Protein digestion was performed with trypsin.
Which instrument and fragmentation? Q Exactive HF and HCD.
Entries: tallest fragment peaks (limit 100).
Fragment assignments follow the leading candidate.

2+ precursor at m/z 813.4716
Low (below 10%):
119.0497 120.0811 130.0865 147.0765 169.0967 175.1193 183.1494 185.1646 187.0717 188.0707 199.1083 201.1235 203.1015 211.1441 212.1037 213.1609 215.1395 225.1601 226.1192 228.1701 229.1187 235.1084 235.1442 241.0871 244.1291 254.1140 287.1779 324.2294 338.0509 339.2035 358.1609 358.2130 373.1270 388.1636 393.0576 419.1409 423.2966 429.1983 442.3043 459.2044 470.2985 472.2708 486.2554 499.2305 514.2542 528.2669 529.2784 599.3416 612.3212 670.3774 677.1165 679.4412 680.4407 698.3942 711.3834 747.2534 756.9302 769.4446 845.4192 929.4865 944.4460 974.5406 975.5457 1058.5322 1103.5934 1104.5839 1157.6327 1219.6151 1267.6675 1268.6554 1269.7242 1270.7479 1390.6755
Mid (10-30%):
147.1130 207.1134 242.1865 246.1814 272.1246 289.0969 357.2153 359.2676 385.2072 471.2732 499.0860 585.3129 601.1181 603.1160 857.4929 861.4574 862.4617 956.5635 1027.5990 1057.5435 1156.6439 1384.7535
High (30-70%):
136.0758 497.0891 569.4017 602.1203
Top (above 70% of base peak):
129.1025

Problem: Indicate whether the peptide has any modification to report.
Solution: Yes, this peptide has carbamidomethylation on C8.

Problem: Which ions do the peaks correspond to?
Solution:
y1 147.1130
y2 246.1814
y3 359.2676
y5 569.4017
y7 857.4929
y8 956.5635
y9 1027.5990
y10 1156.6439
y11 1269.7242
y12 1384.7535
y13(2+) 756.9302
b2 242.1865
b3 357.2153
b4 470.2985
b5 599.3416
b6 670.3774
b7 769.4446
b8 929.4865
b9 1057.5435
b9(2+) 529.2784
b11 1267.6675
y1-H2O 129.1025
y1-NH3 130.0865
y2-H2O 228.1701
y6-NH3 680.4407
b2-NH3 225.1601
b3-H2O 339.2035
a4 442.3043
PII internal 324.2294
DLE internal 358.1609
VC[+57.0215]Q internal 388.1636
PIIV internal 423.2966
DLEA internal 429.1983
AVC[+57.0215]Q internal 459.2044
KDLE internal 486.2554
C[+57.0215]QPI internal 499.2305

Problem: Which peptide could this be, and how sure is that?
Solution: LKDLEAVC[+57.0215]QPIIVK (prob. 99%)